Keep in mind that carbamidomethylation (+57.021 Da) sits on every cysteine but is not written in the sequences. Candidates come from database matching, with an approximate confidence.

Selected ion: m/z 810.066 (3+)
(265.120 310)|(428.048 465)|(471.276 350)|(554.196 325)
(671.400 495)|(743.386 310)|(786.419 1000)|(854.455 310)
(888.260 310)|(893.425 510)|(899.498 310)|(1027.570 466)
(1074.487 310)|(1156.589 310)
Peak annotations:
| m/z | ion |
|---|---|
| 471.276 | y4+ |
| 671.400 | y6+ |
| 786.419 | y7+ |
| 899.498 | y8+ |
| 1027.570 | y9+ |
| 265.120 | b2+ |
Hits: {"TYNFDVIDGVNYQIDVTQPAR": "good"}
Modified residues: none; Intensity explained: 51%; Bond coverage: 6 of 20; From protein: 2',3'-cyclic-nucleotide 2'-phosphodiesterase/3'-nucleotidase (cpdB, P08331); Location: 486-506; Species: Escherichia coli; Observed mass: 2427.176 Da

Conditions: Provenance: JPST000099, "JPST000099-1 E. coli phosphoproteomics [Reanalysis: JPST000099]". The sample under study is from Escherichia coli. Sample details: extract: phosphopeptide enrichment. Cleaved with trypsin. These spectra were measured on TripleTOF 5600.